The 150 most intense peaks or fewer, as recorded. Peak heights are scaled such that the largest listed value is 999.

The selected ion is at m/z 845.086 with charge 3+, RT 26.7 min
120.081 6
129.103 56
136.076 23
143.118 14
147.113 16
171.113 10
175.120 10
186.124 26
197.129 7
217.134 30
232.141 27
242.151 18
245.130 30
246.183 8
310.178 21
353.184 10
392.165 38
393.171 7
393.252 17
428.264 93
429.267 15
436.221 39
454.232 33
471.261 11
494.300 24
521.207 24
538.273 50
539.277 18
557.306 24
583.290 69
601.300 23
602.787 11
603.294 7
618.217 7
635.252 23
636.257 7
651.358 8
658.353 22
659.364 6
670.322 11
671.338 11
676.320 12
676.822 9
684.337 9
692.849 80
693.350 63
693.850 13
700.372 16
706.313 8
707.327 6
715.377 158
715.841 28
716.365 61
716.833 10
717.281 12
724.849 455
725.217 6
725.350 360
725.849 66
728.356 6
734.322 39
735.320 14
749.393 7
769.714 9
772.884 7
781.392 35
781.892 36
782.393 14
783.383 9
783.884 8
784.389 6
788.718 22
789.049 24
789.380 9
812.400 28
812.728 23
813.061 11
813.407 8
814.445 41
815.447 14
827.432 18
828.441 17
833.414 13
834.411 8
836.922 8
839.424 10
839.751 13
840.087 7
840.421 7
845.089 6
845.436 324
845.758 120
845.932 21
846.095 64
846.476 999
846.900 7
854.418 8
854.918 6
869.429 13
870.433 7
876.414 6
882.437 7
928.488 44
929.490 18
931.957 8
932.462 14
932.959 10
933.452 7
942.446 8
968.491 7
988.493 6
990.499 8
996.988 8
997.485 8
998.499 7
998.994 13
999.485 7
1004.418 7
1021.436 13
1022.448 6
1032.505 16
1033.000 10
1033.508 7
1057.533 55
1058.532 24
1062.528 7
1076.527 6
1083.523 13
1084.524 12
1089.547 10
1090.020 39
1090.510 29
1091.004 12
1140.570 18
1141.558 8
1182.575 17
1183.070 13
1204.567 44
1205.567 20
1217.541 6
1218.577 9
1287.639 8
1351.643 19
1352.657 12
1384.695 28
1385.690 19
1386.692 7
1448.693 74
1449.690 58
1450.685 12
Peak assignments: 147.113 y1; 310.178 y2; 538.273 y4; 651.358 y5; 869.429 y7; 968.491 y8; 1083.523 y9; 931.957 y17 2+; 171.113 b2; 471.261 b5; 671.338 b7; 728.356 b8; 827.432 b9; 990.499 b10; 783.383 b16 2+; 876.414 b18 2+; 129.103 y1-H2O; 684.337 y12-H2O 2+; 454.232 b5-NH3; 1218.577 b13-NH3; 143.118 a2; 839.424 precursor-NH3 3+; 845.089 precursor 3+; 136.076 immonium Y; 539.277 y4 isotope; 783.884 b16 2+ isotope; 784.389 b16 2+ 2nd isotope; 828.441 b9 isotope; 870.433 y7 isotope; 932.462 y17 2+ isotope; 932.959 y17 2+ 2nd isotope; 1084.524 y9 isotope
Top hit: VAGKDAEGVYASSSKDVSMLPMYK (0.90)
Explained intensity: 9%
Bonds covered: 14 of 23
From protein: High-affinity branched chain amino acid ABC transporter, periplasmic branched chain amino acid-binding protein (DVU_0547, Q72EN0)
Position in protein: 263-286
Species: Nitratidesulfovibrio vulgaris
Residues whose order the peaks leave open: V1-A2, G3-D5, A6-E7, A11-K15, P21-M22
Probable co-eluting peptide: GAIPFM(+15.99)ENVGTEPVGR, 2+, precursor 845.42. Ions: 175.120 y1; 232.141 y2; 242.151 b3; 428.264 y4; 557.306 y5; 658.353 y6; 715.377 y7; 814.445 y8; 928.488 y9; 1057.533 y10; 1204.567 y11; 1351.643 y12; 1448.693 y13

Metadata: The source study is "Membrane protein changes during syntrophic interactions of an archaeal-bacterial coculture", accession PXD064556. The study's record names Nitratidesulfovibrio vulgaris str. Hildenborough and Methanococcus maripaludis S2. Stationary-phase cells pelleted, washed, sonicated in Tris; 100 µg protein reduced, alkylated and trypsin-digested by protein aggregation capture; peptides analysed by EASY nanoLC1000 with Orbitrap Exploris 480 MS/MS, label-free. Sample details: material: whole cells; medium: CCMA medium, anaerobic, 37 °C; time: stationary phase. The digesting enzyme was trypsin. Acquisition details: instrument Orbitrap Exploris 480, fragmentation HCD.